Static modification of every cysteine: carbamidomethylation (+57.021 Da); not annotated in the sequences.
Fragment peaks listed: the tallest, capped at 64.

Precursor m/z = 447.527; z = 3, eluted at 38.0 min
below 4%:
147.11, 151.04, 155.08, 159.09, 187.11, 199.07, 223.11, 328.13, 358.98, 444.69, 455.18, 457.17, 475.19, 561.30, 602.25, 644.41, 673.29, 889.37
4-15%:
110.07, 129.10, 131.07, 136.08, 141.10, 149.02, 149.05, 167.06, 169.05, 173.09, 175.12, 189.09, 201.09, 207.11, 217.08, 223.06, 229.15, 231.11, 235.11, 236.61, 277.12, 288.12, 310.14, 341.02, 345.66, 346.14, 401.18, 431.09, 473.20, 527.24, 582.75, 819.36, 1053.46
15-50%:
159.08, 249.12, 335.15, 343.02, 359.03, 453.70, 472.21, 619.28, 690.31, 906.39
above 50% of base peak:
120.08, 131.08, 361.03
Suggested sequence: SAEFSEAFHCR (prob. 99%)
Mods: only the fixed ones
Calculated mass: 1339.5615 Da
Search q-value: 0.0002
Protein: Neprilysin (MME, P08473)
Taxon: Homo sapiens
Measured neutral mass: 1339.559 Da
Stretches of unproven order: S1-A2
Interpreted peaks:
| m/z | ion |
|---|---|
| 110.07 | imm. H |
| 120.08 | imm. F |
| 131.08 | a2 |
| 159.08 | b2 |
| 173.09 | AE-CO internal |
| 175.12 | y1 |
| 189.09 | SE-CO internal |
| 199.07 | SE-H2O internal |
| 201.09 | AE internal |
| 207.11 | FS-CO internal |
| 217.08 | SE internal |
| 235.11 | FS internal |
| 236.61 | y3^2 |
| 249.12 | EF-CO internal |
| 277.12 | EF internal |
| 288.12 | b3 |
| 310.14 | y4^2 |
| 335.15 | y2 |
| 345.66 | y5^2 |
| 401.18 | y6-H2O^2 |
| 444.69 | y7-H2O^2 |
| 453.70 | y7^2 |
| 455.18 | y3-NH3 |
| 472.21 | y3 |
| 527.24 | y8^2 |
| 582.75 | y9-H2O^2 |
| 602.25 | y4-NH3 |
| 619.28 | y4 |
| 673.29 | y5-NH3 |
| 690.31 | y5 |
| 819.36 | y6 |
| 889.37 | y7-NH3 |
| 906.39 | y7 |
| 1053.46 | y8 |

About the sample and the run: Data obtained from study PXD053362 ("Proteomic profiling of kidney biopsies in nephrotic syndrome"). The origin of the sample is Homo sapiens. Sample conditions: material: laser-microdissected kidney biopsy tissue (FFPE); clinical group: idiopathic nephrotic syndrome. The proteins had been digested by trypsin. Peptides were fragmented with HCD and the spectra were recorded on Orbitrap Exploris 480.